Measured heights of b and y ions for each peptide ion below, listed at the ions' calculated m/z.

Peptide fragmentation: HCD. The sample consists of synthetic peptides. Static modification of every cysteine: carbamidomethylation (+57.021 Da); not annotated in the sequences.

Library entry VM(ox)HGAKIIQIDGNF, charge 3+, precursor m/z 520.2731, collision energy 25
166.086  100 [y1]
247.111  11 [b2]
280.129  4 [y2]
320.665  2 [b6(2+)]
337.151  5 [y3]
377.207  8 [b7(2+)]
384.170  4 [b3]
433.749  22 [b8(2+)]
497.779  70 [b9(2+)]
512.229  7 [b5]
554.321  52 [b10(2+)]
611.834  80 [b11(2+)]
640.345  28 [b12(2+)]
656.854  3 [y12(2+)]
697.366  68 [b13(2+)]
753.408  7 [b7]
866.492  8 [b8]
994.550  4 [b9]

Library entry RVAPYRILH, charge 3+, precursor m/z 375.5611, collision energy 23
156.077  40 [y1]
269.161  2 [y2]
327.214  10 [b3]
372.219  13 [b6(2+)]
382.245  3 [y3]
399.735  2 [y6(2+)]
428.761  12 [b7(2+)]
435.253  2 [y7(2+)]
484.787  2 [y8(2+)]
485.303  100 [b8(2+)]
538.346  2 [y4]
587.330  1 [b5]
798.462  3 [y6]
869.499  2 [y7]

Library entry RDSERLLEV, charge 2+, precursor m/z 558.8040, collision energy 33
118.086  15 [y1]
247.129  8 [y2]
272.135  33 [b2]
322.659  48 [b5(2+)]
359.167  4 [b3]
379.201  13 [b6(2+)]
435.743  24 [b7(2+)]
488.210  23 [b4]
500.265  100 [b8(2+)]
629.398  24 [y5]
758.441  7 [y6]
845.473  57 [y7]
960.500  42 [y8]

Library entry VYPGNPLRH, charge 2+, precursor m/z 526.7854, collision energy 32
156.077  44 [y1]
263.139  8 [b2]
312.178  14 [y2]
318.682  3 [y5(2+)]
347.193  15 [y6(2+)]
395.720  100 [y7(2+)]
477.251  9 [y8(2+)]
522.315  26 [y4]
636.358  10 [y5]
693.379  27 [y6]
790.432  78 [y7]
897.494  3 [b8]

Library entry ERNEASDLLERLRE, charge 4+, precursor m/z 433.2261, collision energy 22
265.122  5 [b4(2+)]
300.640  4 [b5(2+)]
344.156  1 [b6(2+)]
351.698  2 [y5(2+)]
377.544  5 [y9(3+)]
400.194  2 [b3]
408.240  8 [y6(2+)]
464.782  16 [y7(2+)]
522.296  27 [y8(2+)]
529.237  16 [b4]
534.285  1 [y13(3+)]
565.812  100 [y9(2+)]
600.274  4 [b5]
601.330  11 [y10(2+)]

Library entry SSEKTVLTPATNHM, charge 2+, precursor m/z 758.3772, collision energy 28
287.117  25 [y2]
304.114  5 [b3]
401.160  10 [y3]
432.209  15 [b4]
502.208  10 [y4]
533.257  30 [b5]
606.824  30 [y11(2+)]
632.325  35 [b6]
670.298  100 [y6]
683.852  25 [b13(2+)]
745.409  25 [b7]
771.345  60 [y7]
846.457  35 [b8]
884.429  50 [y8]
983.498  40 [y9]
1084.546  55 [y10]
1212.641  5 [y11]
1229.637  10 [b12]

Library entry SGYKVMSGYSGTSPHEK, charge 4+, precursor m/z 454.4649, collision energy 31
145.061  47 [b2]
147.113  15 [y1]
255.637  11 [y4(2+)]
276.155  20 [y2]
299.153  14 [y5(2+)]
308.124  22 [b3]
335.826  3 [y9(3+)]
349.677  9 [y6(2+)]
378.188  23 [y7(2+)]
405.694  2 [b8(2+)]
413.214  55 [y3]
421.704  49 [y8(2+)]
436.219  20 [b4]
503.245  10 [y14(3+)]
510.267  100 [y4]
531.746  3 [y10(2+)]
535.287  63 [b5]
575.262  7 [y11(2+)]
597.299  54 [y5]
640.782  3 [y12(2+)]
666.328  28 [b6]
698.347  36 [y6]
753.360  6 [b7]
754.364  6 [y14(2+)]
755.368  73 [y7]
810.381  35 [b8]
842.400  82 [y8]
973.445  3 [b9]
1005.464  3 [y9]
1062.485  2 [y10]